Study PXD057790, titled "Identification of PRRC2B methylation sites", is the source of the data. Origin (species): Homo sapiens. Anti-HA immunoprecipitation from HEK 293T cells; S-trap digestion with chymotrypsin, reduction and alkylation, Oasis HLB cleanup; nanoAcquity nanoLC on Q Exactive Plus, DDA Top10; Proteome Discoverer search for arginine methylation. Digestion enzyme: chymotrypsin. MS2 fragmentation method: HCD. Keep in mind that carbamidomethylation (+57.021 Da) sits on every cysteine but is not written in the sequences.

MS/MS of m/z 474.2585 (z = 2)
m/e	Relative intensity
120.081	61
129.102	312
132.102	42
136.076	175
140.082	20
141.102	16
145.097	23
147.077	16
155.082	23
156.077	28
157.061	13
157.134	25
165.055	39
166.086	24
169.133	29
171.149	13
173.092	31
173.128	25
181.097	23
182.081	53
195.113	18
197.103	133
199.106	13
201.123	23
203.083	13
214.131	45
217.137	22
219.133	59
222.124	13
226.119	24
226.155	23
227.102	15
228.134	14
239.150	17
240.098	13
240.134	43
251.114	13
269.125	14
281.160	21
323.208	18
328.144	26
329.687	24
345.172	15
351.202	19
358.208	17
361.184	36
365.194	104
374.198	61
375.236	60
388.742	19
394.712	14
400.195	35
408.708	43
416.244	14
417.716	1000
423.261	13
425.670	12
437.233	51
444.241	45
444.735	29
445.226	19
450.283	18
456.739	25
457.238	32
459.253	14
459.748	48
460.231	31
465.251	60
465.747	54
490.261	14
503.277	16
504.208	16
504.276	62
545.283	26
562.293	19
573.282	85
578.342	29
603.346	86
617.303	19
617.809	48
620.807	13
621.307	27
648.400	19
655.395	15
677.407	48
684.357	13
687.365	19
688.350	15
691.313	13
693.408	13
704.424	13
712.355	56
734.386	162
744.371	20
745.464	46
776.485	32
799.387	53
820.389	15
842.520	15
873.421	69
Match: GRMVERSL, probability 0.99
Formula: C38H70N14O12S
Calculated monoisotopic mass: 946.5018 Da
Backbone bonds with an ion: 6 of 7
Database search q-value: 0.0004
Source protein: ATP-dependent RNA helicase DHX30 (DHX30, Q7L2E3)
Neutral mass: 946.502 Da
Annotated peaks: 132.10: y1, 219.13: y2, 375.24: y3, 504.28: y4, 603.35: y5, 734.39: y6, 214.13: b2, 345.17: b3, 444.24: b4, 573.28: b5, 365.19: b6 2+, 408.71: b7 2+, 201.12: y2-H2O, 358.21: y3-NH3, 437.23: y7-NH3 2+, 197.10: b2-NH3, 328.14: b3-NH3, 712.36: b6-NH3, 799.39: b7-NH3, 400.20: b7-NH3 2+, 416.24: a4, 545.28: a5, 465.25: parent-H2O 2+, 465.75: parent-NH3 2+